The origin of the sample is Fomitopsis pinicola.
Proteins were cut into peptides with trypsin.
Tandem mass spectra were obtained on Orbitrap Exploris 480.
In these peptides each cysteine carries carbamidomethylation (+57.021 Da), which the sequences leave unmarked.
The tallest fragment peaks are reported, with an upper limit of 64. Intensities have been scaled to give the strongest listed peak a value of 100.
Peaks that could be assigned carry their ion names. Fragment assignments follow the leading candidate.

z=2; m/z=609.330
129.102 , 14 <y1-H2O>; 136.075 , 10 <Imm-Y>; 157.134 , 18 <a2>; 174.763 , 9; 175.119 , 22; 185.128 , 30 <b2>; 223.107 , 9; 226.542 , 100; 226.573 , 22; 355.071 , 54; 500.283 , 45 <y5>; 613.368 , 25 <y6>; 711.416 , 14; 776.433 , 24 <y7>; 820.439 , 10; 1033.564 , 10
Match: IAEQYLGPQAK
Confidence: good, 90%
Modified residues: none
Calculated monoisotopic mass: 1216.6452 Da
Intensity explained: 40%
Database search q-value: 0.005
Measured neutral mass: 1216.645 Da
Order taken from the database: I1-A2, E3-Q4, G7-K11